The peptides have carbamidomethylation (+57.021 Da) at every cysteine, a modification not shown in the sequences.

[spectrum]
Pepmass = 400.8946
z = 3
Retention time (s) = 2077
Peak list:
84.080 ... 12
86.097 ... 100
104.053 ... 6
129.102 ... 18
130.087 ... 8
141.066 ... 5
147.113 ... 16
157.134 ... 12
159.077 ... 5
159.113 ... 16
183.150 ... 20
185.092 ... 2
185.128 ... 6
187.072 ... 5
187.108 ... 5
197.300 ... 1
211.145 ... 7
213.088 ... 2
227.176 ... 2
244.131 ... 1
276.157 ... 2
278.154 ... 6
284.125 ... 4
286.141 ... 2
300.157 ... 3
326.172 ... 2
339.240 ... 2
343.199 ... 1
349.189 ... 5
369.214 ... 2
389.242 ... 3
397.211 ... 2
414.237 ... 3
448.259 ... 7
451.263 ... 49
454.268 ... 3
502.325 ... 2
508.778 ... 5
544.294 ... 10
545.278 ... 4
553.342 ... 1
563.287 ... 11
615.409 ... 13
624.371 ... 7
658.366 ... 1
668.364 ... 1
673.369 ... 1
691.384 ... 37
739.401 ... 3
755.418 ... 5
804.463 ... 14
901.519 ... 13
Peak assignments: y1 = 147.113, y2 = 278.154, y3 = 349.189, y4 = 448.259, y5 = 563.287, y6 = 691.384, y7 = 804.463, y8 = 901.519, y8++ = 451.263, y9++ = 508.778, y10++ = 544.294, b2 = 185.128, b3 = 300.157, b4 = 397.211, y1-H2O = 129.102, y1-NH3 = 130.087, y5-H2O = 545.278, y6-H2O = 673.369, a2 = 157.134, a4 = 369.214, internal-AD-CO = 159.077, internal-PI-CO = 183.150, internal-DP-CO = 185.092, internal-AD = 187.072, internal-PI = 211.145, internal-DP = 213.088, internal-KD = 244.131, internal-ADP = 284.125, internal-DVA = 286.141, internal-DPI = 326.172, internal-PIK = 339.240, internal-KDV = 343.199, internal-KDVA = 414.237, internal-DPIK = 454.268, internal-PIKDVA = 624.371, immonium K-NH3 = 84.080, immonium L/I = 86.097, immonium M = 104.053
Rank 1: IADPIKDVAMK (prob. 0.99)
Modifications: none
Matched intensity: 87%
Backbone bonds with an ion: 10 of 10
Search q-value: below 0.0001
Protein match: Protein BZZ1 (SMACR_03228, A0A8S8ZU97)
Protein positions: 117-127
Species: Sordaria macrospora
Order taken from the database: none

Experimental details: Derived from Sordaria macrospora. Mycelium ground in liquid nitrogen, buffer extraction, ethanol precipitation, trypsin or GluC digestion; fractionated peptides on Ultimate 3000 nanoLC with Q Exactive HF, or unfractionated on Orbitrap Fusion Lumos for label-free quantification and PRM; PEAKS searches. Recorded for this sample: strain: R19027 (wild type); genotype: wild type; genome: PRJNA391581; material: mycelium; time: 7 days; medium: BMM liquid medium; method: trypsin digestion, pH 8. Digestion: trypsin.